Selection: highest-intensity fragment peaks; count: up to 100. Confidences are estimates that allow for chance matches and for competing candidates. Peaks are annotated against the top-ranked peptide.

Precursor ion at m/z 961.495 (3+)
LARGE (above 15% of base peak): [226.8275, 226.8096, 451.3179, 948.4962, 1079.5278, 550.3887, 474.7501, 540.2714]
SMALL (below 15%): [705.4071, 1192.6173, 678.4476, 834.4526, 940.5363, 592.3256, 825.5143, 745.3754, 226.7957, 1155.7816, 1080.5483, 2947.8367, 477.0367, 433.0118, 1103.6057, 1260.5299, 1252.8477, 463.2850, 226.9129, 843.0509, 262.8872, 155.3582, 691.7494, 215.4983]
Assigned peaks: 451.32 is y1, 463.29 is b2, 550.39 is y2, 592.33 is b3, 678.45 is y3, 705.41 is b4, 825.51 is y4, 834.45 is b5, 940.54 is y5, 948.50 is b6, 1079.53 is b7, 1103.61 is y6, 1192.62 is b8
Leading candidate: [TMTpro]-TGELENMLSQVSDAYDFQVK[TMTpro]
Conf.: 99%
Mods: a TMTpro tag on the N-terminus and a TMTpro tag on K20 | Calculated mass: 2881.4665 Da | Organism: Bdellovibrio bacteriovorus | Measured neutral mass: 2881.463 Da | Order not fixed by the main ion series: T1-G2, S9-A14

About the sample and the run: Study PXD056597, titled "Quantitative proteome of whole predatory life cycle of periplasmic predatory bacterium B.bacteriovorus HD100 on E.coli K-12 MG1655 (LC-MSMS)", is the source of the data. Sample from Bdellovibrio bacteriovorus HD100. Experimental condition: strain: HD100 and K-12 MG1655; material: cell pellet; genotype: wild type; medium: Ca/HEPES buffer. The digestion used trypsin. Recorded on Orbitrap Fusion Lumos.